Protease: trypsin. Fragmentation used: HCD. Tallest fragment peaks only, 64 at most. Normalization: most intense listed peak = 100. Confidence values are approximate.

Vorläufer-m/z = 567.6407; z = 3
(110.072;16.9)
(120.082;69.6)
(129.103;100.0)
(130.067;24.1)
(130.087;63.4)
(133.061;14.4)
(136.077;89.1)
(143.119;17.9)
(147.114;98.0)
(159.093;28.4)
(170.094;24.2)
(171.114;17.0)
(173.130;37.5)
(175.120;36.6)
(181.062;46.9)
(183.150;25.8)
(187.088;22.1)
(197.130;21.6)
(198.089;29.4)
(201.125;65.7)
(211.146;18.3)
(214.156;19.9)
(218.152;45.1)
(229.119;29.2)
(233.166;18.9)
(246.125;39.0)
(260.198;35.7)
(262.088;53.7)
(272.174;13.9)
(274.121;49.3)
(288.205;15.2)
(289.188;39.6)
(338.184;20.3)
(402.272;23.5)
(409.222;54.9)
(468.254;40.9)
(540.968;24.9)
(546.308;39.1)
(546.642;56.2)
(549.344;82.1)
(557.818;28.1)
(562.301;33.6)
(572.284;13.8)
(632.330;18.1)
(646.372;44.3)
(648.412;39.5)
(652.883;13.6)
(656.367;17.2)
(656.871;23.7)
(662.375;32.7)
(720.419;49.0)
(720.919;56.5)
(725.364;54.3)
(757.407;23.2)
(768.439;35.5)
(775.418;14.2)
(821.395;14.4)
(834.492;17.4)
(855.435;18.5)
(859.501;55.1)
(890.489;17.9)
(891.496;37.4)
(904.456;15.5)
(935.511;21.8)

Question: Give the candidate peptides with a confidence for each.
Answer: NM[+15.9949]KFRSSWVFIAAK (99%)

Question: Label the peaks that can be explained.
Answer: 129.10 y(1)-H2O | 147.11 y(1) | 549.34 y(5) | 120.08 Imm-F | 201.13 y(2)-NH3 | 130.09 y(1)-NH3 | 720.92 y(12)(2+)+i | 546.64 parent-CH4SO(3+)+i | 262.09 b(2) | 720.42 y(12)(2+) | 218.15 y(2) | 289.19 y(3) | 648.41 y(6) | 546.31 parent-CH4SO(3+) | 198.09 b(2)-CH4SO | 159.09 Imm-W | 656.87 y(11)(2+)+i | 402.27 y(4) | 834.49 y(7) | 656.37 y(11)(2+)

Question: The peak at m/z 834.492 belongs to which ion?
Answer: m/z 834.492 is y(7): the last 7 residues (WVFIAAK), charge 1+.

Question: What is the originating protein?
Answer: Protein FAM3B (FAM3B, P58499), residues 181 to 194.

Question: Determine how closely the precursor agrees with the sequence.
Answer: +7.9 ppm, based on a calculated m/z of 567.6362.